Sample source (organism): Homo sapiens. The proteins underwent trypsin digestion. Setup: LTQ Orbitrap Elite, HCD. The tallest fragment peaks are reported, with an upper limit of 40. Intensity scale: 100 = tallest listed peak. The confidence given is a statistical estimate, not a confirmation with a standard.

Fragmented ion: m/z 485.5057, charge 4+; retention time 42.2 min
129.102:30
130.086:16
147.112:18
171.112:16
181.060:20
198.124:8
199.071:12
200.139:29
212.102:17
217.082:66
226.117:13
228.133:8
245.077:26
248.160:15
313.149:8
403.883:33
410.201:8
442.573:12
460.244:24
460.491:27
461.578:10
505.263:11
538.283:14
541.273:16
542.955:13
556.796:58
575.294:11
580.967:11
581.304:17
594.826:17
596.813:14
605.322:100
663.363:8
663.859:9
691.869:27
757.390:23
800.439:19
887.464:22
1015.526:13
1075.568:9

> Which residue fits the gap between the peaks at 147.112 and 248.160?
With a residue mass of 101.048, threonine (T) matches the gap of 101.048.

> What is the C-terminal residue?
K = lysine.

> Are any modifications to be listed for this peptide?
Yes. Modification(s): carbamidomethylation on C9.

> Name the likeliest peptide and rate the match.
#1 TPNLMGHLC[Carbamidomethyl]GNQRVLTK [99%]

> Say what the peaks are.
y1-H2O = 129.102, y16++++ isotope = 460.491, y12++ = 691.869, y16++++ = 460.244, y13++ = 757.390, y1 = 147.112, y15+++ isotope = 581.304, y10++ = 594.826, y1-NH3 = 130.086, a2 = 171.112, y2 = 248.160, y9++ = 538.283, y14+++ = 542.955, y11+++ = 442.573, y15+++ = 580.967, y13+++ = 505.263, y12+++ = 461.578, y11++ isotope = 663.859, y9 = 1075.568, b3 = 313.149, y11++ = 663.363